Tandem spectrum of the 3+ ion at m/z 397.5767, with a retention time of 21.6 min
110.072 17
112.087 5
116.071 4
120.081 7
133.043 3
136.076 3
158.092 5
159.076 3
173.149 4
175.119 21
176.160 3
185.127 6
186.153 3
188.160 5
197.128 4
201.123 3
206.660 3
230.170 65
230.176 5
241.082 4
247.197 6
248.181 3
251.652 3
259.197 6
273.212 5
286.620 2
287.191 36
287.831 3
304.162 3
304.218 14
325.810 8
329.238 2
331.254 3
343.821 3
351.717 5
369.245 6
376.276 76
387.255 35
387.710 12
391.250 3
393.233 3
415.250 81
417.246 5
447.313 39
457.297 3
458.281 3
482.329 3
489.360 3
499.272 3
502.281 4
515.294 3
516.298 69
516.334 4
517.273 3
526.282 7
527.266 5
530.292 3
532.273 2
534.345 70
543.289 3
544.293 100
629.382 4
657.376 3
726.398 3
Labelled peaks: 376.276: y_1 +K[TMT6plex] | 447.313: y_2 +A | 534.345: y_3 +S | 287.191: b_1 +[TMT6plex]-G | 415.250: b_2 +Q | 544.293: b_3 +E | 657.376: b_4 +I | 516.334: y_3-H2O | 526.282: b_3-H2O | 527.266: b_3-NH3 | 726.398: b_5-H2O | 259.197: a_1 | 387.255: a_2 | 516.298: a_3 | 629.382: a_4 | 159.076: int SA | 201.123: int IS | 230.170: intact tag
Peptide: [TMT6plex]-GQEISAK[TMT6plex]
How sure: secure, 98%
Also possible: none close
Modifications: a TMT 6/10/11-plex tag on the N-terminus and a TMT 6/10/11-plex tag on K7
Molecular formula: C46[13C]8H93N11[15N]2O16
Monoisotopic mass: 1189.7072 Da
Precursor mass error: +0.9 ppm
Share of listed intensity explained: 73%
Cleavages seen: 6 of 6
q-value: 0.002
Protein: Starch-binding domain-containing protein 1 (STBD1, O95210)
Protein positions: 158-164

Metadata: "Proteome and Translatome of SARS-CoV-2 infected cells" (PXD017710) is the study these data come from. The sample was obtained from Homo sapiens. Conditions of this sample: run type: fraction series; material: cells; fraction: 3. Proteins were digested with trypsin. Note that the data were acquired on Q Exactive HF with HCD fragmentation.